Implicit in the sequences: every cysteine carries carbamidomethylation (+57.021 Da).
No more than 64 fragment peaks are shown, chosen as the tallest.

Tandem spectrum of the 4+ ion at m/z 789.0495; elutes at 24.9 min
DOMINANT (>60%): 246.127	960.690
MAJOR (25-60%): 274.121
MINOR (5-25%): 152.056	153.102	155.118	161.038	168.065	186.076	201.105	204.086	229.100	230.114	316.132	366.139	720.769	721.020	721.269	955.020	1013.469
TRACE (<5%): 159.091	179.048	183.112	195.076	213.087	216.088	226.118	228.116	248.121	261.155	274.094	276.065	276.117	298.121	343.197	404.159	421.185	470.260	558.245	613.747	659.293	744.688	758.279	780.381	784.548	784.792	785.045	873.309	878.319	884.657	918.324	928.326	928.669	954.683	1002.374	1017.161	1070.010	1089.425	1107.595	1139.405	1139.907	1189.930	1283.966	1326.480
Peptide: CIPMSWTCDKEDDCEHGEDETHCNK (very high)
Modifications: only the fixed ones; Theoretical neutral mass: 3152.1675 Da; Precursor error: +0.5 ppm; Bonds covered: 12 of 24
Ion assignments: a2 246.13, y23^3+ 960.69, b2 274.12, PM-CO internal 201.11, PM internal 229.10, y23^4+ 2nd isotope 721.27, y23^4+ isotope 721.02, y23^4+ 720.77, PMS internal 316.13, y21^3+ 884.66, y9 1089.43, immonium W 159.09, y3 421.19, y2 261.16, y21^2+ 1326.48, y19^2+ 1189.93, precursor-NH3^4+ 784.79, precursor-NH3^4+ isotope 785.05, y18^2+ isotope 1139.91, y12^2+ 758.28, y10^2+ 613.75, y4 558.25, y3-NH3 404.16, y5 659.29, precursor-H2O^4+ 784.55, y14^2+ 873.31, PMS-H2O internal 298.12, y18^2+ 1139.41, CD internal 276.07

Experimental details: Proteolytic enzyme: trypsin. Fragmented by HCD.